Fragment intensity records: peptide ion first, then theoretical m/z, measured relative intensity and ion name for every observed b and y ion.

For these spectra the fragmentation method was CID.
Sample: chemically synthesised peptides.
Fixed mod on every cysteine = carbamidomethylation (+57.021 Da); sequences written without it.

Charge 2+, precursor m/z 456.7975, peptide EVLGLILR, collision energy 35
401.287 [100] (y3)
288.203 [34] (y2)
342.202 [31] (b3)
571.393 [29] (y5)
684.477 [21] (y6)
514.371 [13] (y4)
175.119 [12] (y1)
229.118 [9] (b2)
512.308 [6] (b5)
399.224 [5] (b4)
392.276 [4] (y7^2)
738.476 [4] (b7)
625.392 [1] (b6)

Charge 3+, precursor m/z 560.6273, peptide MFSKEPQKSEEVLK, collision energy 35
701.383 [100] (y12^2)
774.917 [61] (y13^2)
529.298 [25] (y9^2)
704.383 [9] (y6)
623.286 [7] (b5)
657.867 [6] (y11^2)
279.116 [5] (b2)
767.385 [4] (b13^2)
593.819 [3] (y10^2)
832.477 [3] (y7)
359.265 [2] (y3)
416.742 [2] (y7^2)
488.308 [2] (y4)
494.243 [2] (b4)
661.308 [2] (b11^2)
710.842 [2] (b12^2)
848.397 [2] (b7)
1057.589 [2] (y9)
366.148 [1] (b3)
617.350 [1] (y5)

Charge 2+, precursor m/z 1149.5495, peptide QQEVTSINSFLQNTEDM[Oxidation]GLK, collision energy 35
1512.700 [100] (y13)
923.414 [63] (y8)
1164.557 [54] (y10)
1051.472 [46] (y9)
1398.657 [45] (y12)
1712.816 [30] (y15)
1311.625 [29] (y11)
809.371 [24] (y7)
464.254 [20] (y4)
1813.864 [19] (y16)
1625.784 [15] (y14)
1375.685 [12] (b12)
579.281 [11] (y5)
708.323 [11] (y6)
1247.627 [11] (b11)
786.399 [9] (b7)
900.442 [8] (b8)
485.235 [7] (b4)
956.970 [7] (y17^2)
1021.491 [7] (y18^2)
586.283 [6] (b5)
987.474 [6] (b9)
1085.520 [6] (y19^2)
656.316 [5] (y11^2)
907.435 [5] (y16^2)
1134.543 [5] (b10)
1489.728 [5] (b13)
1834.845 [5] (b16)
1912.932 [5] (y17)
1590.776 [4] (b14)
673.315 [2] (b6)
1719.818 [2] (b15)
813.396 [1] (y14^2)
856.912 [1] (y15^2)
1981.881 [1] (b17)

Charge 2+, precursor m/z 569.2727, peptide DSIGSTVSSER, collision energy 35
822.395 [100] (y8)
478.226 [31] (y4)
468.243 [24] (y9^2)
678.342 [17] (y6)
561.251 [16] (b6)
765.374 [15] (y7)
577.294 [14] (y5)
391.194 [11] (y3)
373.172 [9] (b4)
660.320 [9] (b7)
460.204 [8] (b5)
316.150 [7] (b3)
747.352 [5] (b8)
304.162 [3] (y2)
511.759 [3] (y10^2)
175.119 [2] (y1)
203.066 [2] (b2)
935.479 [2] (y9)

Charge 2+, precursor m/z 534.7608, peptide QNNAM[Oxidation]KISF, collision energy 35
452.221 [100] (b8^2)
253.118 [99] (y2)
816.403 [59] (b7)
494.297 [40] (y4)
166.086 [29] (y1)
408.705 [23] (b7^2)
641.333 [13] (y5)
903.435 [12] (b8)
826.413 [10] (y7)
712.370 [8] (y6)
470.731 [7] (y8^2)
352.163 [6] (b6^2)
366.202 [6] (y3)
575.224 [6] (b5)
703.319 [6] (b6)
243.109 [5] (b2)
428.189 [4] (b4)
247.652 [3] (y4^2)
357.152 [2] (b3)
413.710 [2] (y7^2)
940.456 [2] (y8)
321.170 [1] (y5^2)

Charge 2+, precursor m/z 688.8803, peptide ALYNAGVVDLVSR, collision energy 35
844.489 [100] (y8)
474.303 [73] (y4)
596.820 [68] (y11^2)
589.330 [44] (y5)
533.272 [39] (b5)
1029.569 [28] (y10)
915.526 [22] (y9)
262.151 [18] (y2)
788.430 [18] (b8)
787.467 [17] (y7)
1115.609 [15] (b11)
361.219 [12] (y3)
590.293 [12] (b6)
1192.632 [12] (y11)
1016.541 [8] (b10)
348.192 [5] (b3)
462.235 [5] (b4)
903.457 [5] (b9)
653.362 [4] (y12^2)
1202.642 [4] (b12)
515.288 [3] (y10^2)

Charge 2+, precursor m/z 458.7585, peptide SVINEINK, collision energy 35
730.409 [100] (y6)
187.108 [30] (b2)
617.325 [29] (y5)
365.708 [24] (y6^2)
300.192 [8] (b3)
261.156 [6] (y2)
374.240 [5] (y3)
503.282 [4] (y4)
543.277 [4] (b5)
656.361 [4] (b6)
770.404 [4] (b7)
414.235 [3] (b4)
147.113 [2] (y1)
415.243 [2] (y7^2)

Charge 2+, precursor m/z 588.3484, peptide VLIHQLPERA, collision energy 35
425.730 [100] (y7^2)
713.394 [84] (y6)
472.251 [72] (y4)
482.272 [63] (y8^2)
850.453 [50] (y7)
704.445 [42] (b6)
463.303 [22] (b4)
538.814 [19] (y9^2)
543.825 [16] (b9^2)
963.537 [16] (y8)
213.160 [9] (b2)
246.156 [8] (y2)
930.541 [4] (b8)
375.199 [3] (y3)
591.361 [3] (b5)
326.244 [2] (b3)
357.201 [2] (y6^2)
401.253 [2] (b7^2)
801.498 [2] (b7)
352.726 [1] (b6^2)

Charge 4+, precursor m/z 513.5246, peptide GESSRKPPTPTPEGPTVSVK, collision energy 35
569.796 [100] (b11^2)
682.844 [86] (b13^2)
474.572 [61] (b14^3)
455.565 [56] (b13^3)
711.355 [50] (b14^2)
457.253 [31] (y9^2)
315.695 [25] (y6^2)
344.205 [25] (y7^2)
630.382 [19] (y6)
687.404 [17] (y7)
380.200 [14] (b11^3)
412.551 [8] (b12^3)
432.282 [6] (y4)
470.746 [6] (b9^2)
506.923 [6] (b15^3)
533.329 [6] (y5)
540.606 [6] (b16^3)
333.213 [3] (y3)

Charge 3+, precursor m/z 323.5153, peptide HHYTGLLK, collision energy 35
270.122 [100] (b4^2)
430.302 [100] (y4)
275.125 [50] (b2)
347.710 [25] (y6^2)
411.716 [25] (b7^2)
531.350 [25] (y5)
130.602 [17] (y2^2)
147.113 [17] (y1)
260.197 [17] (y2)
266.179 [17] (y5^2)
355.174 [17] (b6^2)
298.632 [8] (b5^2)
373.281 [8] (y3)
438.188 [8] (b3)